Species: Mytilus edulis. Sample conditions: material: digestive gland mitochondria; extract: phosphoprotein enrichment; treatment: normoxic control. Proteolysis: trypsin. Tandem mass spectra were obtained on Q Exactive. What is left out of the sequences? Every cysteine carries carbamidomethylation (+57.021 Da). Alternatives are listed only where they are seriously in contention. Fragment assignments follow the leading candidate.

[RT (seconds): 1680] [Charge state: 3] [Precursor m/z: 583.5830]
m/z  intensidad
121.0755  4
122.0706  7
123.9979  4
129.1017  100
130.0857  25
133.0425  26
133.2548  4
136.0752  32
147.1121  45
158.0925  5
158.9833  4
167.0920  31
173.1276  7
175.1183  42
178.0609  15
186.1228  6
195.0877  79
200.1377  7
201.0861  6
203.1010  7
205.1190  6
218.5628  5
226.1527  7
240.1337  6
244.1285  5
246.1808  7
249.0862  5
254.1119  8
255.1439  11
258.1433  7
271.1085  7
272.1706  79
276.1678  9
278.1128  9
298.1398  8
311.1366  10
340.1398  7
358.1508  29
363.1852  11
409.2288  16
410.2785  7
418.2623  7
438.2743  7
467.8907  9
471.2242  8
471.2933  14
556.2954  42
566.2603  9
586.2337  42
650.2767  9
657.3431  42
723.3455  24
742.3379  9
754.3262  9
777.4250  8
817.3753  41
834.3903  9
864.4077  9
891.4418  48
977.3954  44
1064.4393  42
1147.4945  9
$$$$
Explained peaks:
175.1183 → y1 +R
272.1706 → y2 +P
409.2288 → y3 +H
205.1190 → y3++
556.2954 → y4 +F
657.3431 → y5 +T
817.3753 → y6 +C
977.3954 → y7 +C
1064.4393 → y8 +S
195.0877 → b2 +GH
358.1508 → b3 +Y
586.2337 → b5 +NN
158.0925 → y1-NH3
255.1439 → y2-NH3
340.1398 → b3-H2O
754.3262 → b7-H2O
167.0920 → a2
278.1128 → internal-YN
133.0425 → imm(C(cam))
136.0752 → imm(Y)
Assignment: GHYNNVSCCTFHPR (very high, 99%)
Bond coverage: 11 of 13; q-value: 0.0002; Observed mass: 1747.727 Da